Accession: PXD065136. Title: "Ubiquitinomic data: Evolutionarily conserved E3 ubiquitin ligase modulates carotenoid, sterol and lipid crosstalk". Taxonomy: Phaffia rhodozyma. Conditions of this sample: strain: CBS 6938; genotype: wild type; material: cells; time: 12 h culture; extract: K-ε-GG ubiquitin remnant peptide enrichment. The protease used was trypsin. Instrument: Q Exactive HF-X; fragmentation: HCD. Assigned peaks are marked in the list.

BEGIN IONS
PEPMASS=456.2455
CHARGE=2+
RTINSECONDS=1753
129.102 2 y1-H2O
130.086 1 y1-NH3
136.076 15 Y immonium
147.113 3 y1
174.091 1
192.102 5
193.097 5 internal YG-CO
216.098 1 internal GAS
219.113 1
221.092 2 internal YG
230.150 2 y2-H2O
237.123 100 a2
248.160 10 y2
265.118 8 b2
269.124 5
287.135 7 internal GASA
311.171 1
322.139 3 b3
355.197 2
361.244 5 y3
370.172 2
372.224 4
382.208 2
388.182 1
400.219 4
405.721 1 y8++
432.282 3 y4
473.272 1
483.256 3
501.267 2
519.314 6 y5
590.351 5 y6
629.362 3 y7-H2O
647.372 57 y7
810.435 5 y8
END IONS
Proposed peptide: TYGASALTK (very high, 99%)
Mods: none
Chemical formula: C40H66N10O14
Calculated monoisotopic mass: 910.4760 Da
Intensity explained: 88%
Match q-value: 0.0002
Protein's organism: Phaffia rhodozyma
Measured neutral mass: 910.476 Da